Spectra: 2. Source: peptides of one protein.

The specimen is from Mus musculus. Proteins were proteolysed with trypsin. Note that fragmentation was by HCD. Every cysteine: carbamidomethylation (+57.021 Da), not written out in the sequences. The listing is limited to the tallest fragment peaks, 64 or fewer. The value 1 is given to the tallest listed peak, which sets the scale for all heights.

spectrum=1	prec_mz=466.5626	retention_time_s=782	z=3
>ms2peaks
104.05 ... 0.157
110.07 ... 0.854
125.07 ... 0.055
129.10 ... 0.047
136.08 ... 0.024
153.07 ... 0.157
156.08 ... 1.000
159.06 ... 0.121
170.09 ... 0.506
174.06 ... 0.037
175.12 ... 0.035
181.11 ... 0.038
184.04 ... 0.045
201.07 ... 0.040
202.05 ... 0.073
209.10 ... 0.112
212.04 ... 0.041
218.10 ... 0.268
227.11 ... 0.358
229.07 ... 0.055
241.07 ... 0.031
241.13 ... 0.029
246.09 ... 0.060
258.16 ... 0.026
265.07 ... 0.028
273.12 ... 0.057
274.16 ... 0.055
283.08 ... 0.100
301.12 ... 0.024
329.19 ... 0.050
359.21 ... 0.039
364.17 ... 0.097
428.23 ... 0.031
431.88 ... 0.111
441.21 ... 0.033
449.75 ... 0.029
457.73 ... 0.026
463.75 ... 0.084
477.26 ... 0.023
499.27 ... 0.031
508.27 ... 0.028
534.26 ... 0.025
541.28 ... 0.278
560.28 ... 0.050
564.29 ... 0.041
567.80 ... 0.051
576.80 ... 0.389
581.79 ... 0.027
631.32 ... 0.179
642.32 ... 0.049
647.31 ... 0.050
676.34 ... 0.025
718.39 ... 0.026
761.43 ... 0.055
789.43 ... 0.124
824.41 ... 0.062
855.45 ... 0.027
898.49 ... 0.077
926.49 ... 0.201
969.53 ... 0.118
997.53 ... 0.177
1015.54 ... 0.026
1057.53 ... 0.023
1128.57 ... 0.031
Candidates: {"NMATRPYSIHAH": "almost certain, 99%"}
Fragment matches: 104.05 is imm M; 110.07 is imm H; 136.08 is imm Y; 156.08 is y1; 209.10 is y2-H2O; 218.10 is a2; 227.11 is y2; 229.07 is b2-NH3; 246.09 is b2; 258.16 is int(TR); 329.19 is int(ATR); 364.17 is y3; 477.26 is y4; 541.28 is y9++; 564.29 is y5; 567.80 is y10-H2O++; 576.80 is y10++; 642.32 is y11++; 824.41 is y7

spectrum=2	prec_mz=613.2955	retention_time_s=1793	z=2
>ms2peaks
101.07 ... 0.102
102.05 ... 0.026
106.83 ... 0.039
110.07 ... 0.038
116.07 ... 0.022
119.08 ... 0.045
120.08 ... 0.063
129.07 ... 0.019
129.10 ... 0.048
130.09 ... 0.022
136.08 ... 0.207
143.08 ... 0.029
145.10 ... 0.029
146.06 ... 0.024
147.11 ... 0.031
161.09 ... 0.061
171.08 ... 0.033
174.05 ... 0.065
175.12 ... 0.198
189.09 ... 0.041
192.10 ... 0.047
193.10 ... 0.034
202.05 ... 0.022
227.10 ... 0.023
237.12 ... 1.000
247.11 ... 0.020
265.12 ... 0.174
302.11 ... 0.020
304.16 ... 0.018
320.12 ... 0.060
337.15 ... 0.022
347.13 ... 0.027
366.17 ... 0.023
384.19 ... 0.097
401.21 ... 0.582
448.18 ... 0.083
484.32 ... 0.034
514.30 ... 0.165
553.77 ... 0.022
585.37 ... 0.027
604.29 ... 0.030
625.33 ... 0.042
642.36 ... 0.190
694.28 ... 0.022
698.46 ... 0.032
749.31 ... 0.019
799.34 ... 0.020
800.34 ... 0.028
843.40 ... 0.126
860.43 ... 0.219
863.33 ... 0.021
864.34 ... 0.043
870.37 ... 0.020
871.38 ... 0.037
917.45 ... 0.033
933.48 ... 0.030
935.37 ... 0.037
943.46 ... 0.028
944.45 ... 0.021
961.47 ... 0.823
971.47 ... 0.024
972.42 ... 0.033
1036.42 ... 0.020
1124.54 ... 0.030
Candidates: {"TYTW(+31.99)QIPER": "highly likely, 90%"}
Fragment matches: 101.07 is imm Q; 102.05 is imm E; 136.08 is imm Y; 175.12 is y1; 227.10 is int(PE); 237.12 is a2; 247.11 is b2-H2O; 265.12 is b2; 302.11 is int(TW(+31.99)-H2O); 304.16 is y2; 320.12 is int(TW(+31.99)); 347.13 is int(W(+31.99)Q); 366.17 is b3; 384.19 is y3-NH3; 401.21 is y3; 448.18 is int(TW(+31.99)Q); 514.30 is y4; 553.77 is y8-H2O++; 604.29 is precursor-H2O++; 625.33 is y5-NH3; 642.36 is y5; 694.28 is b5-H2O; 843.40 is y6-NH3; 860.43 is y6; 943.46 is y7-H2O; 944.45 is y7-NH3; 961.47 is y7; 1124.54 is y8

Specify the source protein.
Ceruloplasmin (Cp, Q61147).

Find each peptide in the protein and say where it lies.
NMATRPYSIHAH (821-832), TYTWQIPER (851-859).

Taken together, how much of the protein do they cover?
21 of 1061 residues, which is 2%.